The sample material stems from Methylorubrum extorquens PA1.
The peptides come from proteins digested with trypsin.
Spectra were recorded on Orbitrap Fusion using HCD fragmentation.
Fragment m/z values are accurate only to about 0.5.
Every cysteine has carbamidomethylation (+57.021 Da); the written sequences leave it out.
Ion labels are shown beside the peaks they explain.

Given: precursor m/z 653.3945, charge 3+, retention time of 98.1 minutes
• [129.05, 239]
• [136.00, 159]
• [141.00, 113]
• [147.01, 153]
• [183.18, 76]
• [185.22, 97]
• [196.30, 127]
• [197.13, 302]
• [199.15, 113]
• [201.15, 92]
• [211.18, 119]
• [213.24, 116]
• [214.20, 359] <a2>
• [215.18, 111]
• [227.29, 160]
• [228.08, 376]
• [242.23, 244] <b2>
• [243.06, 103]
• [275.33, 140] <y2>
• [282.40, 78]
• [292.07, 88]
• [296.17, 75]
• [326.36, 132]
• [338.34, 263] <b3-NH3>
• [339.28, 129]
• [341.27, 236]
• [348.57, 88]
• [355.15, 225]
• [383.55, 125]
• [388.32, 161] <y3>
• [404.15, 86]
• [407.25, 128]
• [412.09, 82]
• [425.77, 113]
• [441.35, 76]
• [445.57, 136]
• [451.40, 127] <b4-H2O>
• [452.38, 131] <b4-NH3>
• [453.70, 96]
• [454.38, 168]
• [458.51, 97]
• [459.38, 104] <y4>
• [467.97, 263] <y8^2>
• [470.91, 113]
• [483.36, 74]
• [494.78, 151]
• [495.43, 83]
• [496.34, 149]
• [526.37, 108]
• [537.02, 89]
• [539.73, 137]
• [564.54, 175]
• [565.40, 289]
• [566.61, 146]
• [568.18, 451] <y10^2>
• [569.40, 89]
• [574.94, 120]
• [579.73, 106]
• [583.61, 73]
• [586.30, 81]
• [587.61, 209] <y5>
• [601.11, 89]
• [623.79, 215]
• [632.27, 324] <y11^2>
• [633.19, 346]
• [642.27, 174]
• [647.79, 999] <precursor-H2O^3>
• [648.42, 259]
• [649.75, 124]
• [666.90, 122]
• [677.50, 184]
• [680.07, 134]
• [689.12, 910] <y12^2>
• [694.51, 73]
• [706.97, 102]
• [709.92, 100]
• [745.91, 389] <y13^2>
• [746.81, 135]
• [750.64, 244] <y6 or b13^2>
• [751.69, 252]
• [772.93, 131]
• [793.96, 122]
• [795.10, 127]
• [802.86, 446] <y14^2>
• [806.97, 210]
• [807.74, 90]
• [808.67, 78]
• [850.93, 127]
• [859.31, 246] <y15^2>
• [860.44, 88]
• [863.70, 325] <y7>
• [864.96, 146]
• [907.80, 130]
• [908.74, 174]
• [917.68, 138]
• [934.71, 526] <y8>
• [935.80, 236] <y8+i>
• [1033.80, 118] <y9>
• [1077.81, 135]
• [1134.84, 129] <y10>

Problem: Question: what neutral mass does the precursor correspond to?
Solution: A neutral mass of 1957.162 Da follows from (m/z − 1.00728) × 3.

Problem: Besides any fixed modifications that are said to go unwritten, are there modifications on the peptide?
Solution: No, nothing to report.

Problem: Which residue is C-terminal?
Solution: Lysine (K)

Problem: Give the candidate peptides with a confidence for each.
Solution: QLLNLIETVALYQAIKK
Confidence in the match: firm
Could also be: nothing close

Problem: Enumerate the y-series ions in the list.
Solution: y2, y3, y4, y5, y7, y8, y9, y10, y11, y12, y13, y14 and y15.